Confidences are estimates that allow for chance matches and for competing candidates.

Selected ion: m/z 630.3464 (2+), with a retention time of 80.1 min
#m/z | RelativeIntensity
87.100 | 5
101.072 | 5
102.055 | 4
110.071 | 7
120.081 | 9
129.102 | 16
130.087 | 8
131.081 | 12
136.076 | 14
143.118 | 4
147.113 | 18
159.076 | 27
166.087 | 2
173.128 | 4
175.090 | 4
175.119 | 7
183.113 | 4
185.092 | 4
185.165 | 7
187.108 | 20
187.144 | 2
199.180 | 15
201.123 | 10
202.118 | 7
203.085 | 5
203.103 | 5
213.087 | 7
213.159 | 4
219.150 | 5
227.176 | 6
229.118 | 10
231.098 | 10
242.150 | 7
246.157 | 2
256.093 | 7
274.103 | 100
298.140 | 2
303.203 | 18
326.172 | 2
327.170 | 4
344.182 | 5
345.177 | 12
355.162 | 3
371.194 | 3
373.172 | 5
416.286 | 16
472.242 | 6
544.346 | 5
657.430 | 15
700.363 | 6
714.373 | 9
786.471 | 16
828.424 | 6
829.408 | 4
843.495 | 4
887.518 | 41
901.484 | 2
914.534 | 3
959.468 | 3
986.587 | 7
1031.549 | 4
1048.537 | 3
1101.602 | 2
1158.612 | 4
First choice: TGDVTELQIGVK
Conf.: very high
Modified residues: none; Monoisotopic mass: 1258.6769 Da; Precursor mass error: +1.1 ppm; Intensity explained: 67%; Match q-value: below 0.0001
Annotated peaks: 147.113 = y1 | 303.203 = y3 | 416.286 = y4 | 544.346 = y5 | 657.430 = y6 | 786.471 = y7 | 887.518 = y8 | 986.587 = y9 | 159.076 = b2 | 274.103 = b3 | 373.172 = b4 | 129.102 = y1-H2O | 130.087 = y1-NH3 | 256.093 = b3-H2O | 355.162 = b4-H2O | 131.081 = a2 | 345.177 = a4 | 173.128 = internal-VT-CO | 183.113 = internal-VT-H2O | 201.123 = internal-VT | 203.103 = internal-TE-CO | 213.087 = internal-TE-H2O | 231.098 = internal-TE | 242.150 = internal-LQ | 326.172 = internal-TEL-H2O | 344.182 = internal-TEL | 371.194 = internal-ELQ | 472.242 = internal-TELQ | 101.072 = Imm-Q | 102.055 = Imm-E

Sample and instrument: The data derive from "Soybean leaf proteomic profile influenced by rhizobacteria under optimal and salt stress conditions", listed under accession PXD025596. Taxon: Glycine max. Leaf protein extracted with a plant total protein kit after methanol/acetone washes, tryptic digestion, shotgun LC-MS/MS on Orbitrap, Mascot search against soybean RefSeq. Recorded for this sample: material: leaf; setting: growth chamber, vermiculite; time: 28 days after planting. The proteins underwent trypsin digestion. Mass spectrometer: Q Exactive HF.